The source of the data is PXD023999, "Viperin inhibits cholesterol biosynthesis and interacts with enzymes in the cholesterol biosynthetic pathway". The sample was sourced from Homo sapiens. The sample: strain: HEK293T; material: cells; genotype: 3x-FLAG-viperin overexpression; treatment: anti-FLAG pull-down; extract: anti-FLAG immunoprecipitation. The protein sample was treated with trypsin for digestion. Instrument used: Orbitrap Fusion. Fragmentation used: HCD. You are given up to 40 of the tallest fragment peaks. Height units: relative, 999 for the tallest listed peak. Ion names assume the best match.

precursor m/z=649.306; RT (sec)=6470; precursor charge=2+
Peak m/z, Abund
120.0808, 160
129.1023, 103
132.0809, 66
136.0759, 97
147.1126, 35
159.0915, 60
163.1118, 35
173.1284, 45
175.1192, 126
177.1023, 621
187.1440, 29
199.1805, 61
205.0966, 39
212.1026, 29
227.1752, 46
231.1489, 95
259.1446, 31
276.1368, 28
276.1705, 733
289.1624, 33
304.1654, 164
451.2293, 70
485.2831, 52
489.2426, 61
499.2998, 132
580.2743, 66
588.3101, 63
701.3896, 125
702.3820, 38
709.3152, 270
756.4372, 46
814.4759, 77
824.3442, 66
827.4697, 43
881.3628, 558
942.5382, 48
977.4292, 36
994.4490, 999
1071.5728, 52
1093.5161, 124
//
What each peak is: 175.1192 -> y1 +R, 451.2293 -> y3 +FE, 580.2743 -> y4 +E, 709.3152 -> y5 +E, 824.3442 -> y6 +D, 881.3628 -> y7 +G, 1093.5161 -> y9 +VI, 205.0966 -> b1 +[+57.0215]-F, 304.1654 -> b2 +V, 994.4490 -> b8, 977.4292 -> y8-17, 177.1023 -> a1, 276.1705 -> a2, 120.0808 -> Imm-F
Proposed peptide: [+57.0215]-FVIGDEEFER
Conf.: 85%
Alternative assignments: something else (confidence 15%)
Molecular formula: C58H84N14O20 | Explained intensity: 73% | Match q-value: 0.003 | Taxon: Homo sapiens | Precursor neutral mass: 1296.597 Da